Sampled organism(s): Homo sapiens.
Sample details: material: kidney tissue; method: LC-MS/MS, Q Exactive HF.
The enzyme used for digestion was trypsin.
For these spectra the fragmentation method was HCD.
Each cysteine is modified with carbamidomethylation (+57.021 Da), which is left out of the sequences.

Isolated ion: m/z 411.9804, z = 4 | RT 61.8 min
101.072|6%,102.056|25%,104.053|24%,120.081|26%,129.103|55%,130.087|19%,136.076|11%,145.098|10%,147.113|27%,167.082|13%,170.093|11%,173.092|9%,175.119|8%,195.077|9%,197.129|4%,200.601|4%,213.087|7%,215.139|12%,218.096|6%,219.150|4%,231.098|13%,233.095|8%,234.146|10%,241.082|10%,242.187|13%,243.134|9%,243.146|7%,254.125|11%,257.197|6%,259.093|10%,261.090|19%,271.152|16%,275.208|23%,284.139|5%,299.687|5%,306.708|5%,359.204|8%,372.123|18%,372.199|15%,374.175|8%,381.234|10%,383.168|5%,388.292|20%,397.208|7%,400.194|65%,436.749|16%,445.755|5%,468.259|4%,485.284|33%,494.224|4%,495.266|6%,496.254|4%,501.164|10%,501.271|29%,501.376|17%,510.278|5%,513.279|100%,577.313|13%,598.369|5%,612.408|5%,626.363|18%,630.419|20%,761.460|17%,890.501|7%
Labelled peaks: 102.06 (E immonium) | 104.05 (M immonium) | 129.10 (y1-H2O) | 130.09 (y1-NH3) | 147.11 (y1) | 200.60 (b3^2) | 215.14 (internal-EL-CO) | 231.10 (internal-EE-CO) | 233.10 (internal-EM-CO) | 241.08 (internal-EE-H2O) | 242.19 (internal-LK) | 243.13 (internal-EL) | 254.13 (b2-NH3) | 257.20 (y2-H2O) | 259.09 (internal-EE) | 261.09 (internal-EM) | 271.15 (b2) | 275.21 (y2) | 306.71 (y5-H2O^2) | 372.20 (a3) | 374.18 (internal-MEI) | 381.23 (y6^2) | 383.17 (b3-NH3) | 388.29 (y3) | 400.19 (b3) | 436.75 (y7-H2O^2) | 445.76 (y7^2) | 485.28 (a4) | 495.27 (b4-H2O) | 496.25 (b4-NH3) | 501.27 (y8-H2O^2) | 501.38 (y4) | 510.28 (y8^2) | 513.28 (b4) | 598.37 (a5) | 612.41 (y5-H2O) | 626.36 (b5) | 630.42 (y5) | 761.46 (y6) | 890.50 (y7)
ID: NRELLEEMEILKK (0.99)
Modified residues: none; Elemental formula: C71H125N19O23S; Calculated monoisotopic mass: 1643.8916 Da; Bond coverage: 11 of 12; Protein match: Serine/threonine-protein kinase MRCK beta (CDC42BPB, Q9Y5S2); Position in protein: 918-930; Protein's organism: Homo sapiens; Order taken from the database: N1-R2